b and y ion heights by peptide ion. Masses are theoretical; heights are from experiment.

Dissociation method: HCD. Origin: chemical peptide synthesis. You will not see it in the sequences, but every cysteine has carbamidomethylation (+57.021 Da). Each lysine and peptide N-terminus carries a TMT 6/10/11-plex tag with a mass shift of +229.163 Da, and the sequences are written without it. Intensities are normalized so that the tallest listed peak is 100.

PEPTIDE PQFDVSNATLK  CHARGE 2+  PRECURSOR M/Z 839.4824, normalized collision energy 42
327.223 5 b1
376.276 82 y1
455.282 53 b2
489.360 28 y2
590.407 19 y3
602.350 14 b3
661.445 25 y4
717.377 100 b4
775.488 6 y5
816.445 17 b5
862.520 10 y6
903.477 9 b6
961.588 7 y7
1017.520 10 b7
1076.615 3 y8
1088.557 6 b8
1189.605 2 b9
1223.683 1 y9

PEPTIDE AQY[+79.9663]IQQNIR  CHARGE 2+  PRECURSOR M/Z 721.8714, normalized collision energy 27
175.119 100 y1
288.203 45 y2
301.207 65 b1
402.246 32 y3
429.266 16 b2
530.305 24 y4
672.296 18 b3
771.447 16 y6
785.380 50 b4
913.438 47 b5
1014.477 20 y7
1041.497 38 b6
1142.535 30 y8
1155.540 19 b7
1268.624 51 b8

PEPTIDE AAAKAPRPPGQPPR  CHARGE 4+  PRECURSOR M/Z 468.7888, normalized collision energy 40
175.119 60 y1
272.172 11 y2
301.207 18 b1
326.182 16 y6++
369.224 46 y3
372.244 22 b2
374.709 31 y7++
375.582 20 b7+++
400.773 82 b4++
407.933 7 b8+++
436.292 78 b5++
443.282 15 b3
459.291 38 b10+++
484.818 8 b6++
497.283 9 y4
500.970 4 y12+++
501.286 8 y9++
501.977 40 b11+++
524.649 7 y13+++
534.328 4 b12+++
536.804 12 y10++
562.869 4 b7++
611.395 4 b8++
651.357 77 y6
748.410 100 y7
752.462 8 b11++

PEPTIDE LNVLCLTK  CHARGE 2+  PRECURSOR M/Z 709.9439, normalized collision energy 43
343.254 91 b1
376.276 55 y1
457.297 100 b2
477.323 44 y2
556.366 58 b3
590.407 23 y3
669.450 38 b4
750.438 32 y4
829.480 24 b5
863.522 20 y5
942.564 6 b6
962.591 4 y6
1043.612 3 b7
1076.634 7 y7

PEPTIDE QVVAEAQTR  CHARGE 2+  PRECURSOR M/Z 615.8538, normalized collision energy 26
175.119 27 y1
358.229 69 b1
457.297 47 b2
475.262 100 y4
556.366 32 b3
604.305 9 y5
627.403 17 b4
675.342 22 y6
756.445 93 b5
774.410 52 y7
827.482 17 b6
873.479 64 y8
955.541 19 b7
1056.589 20 b8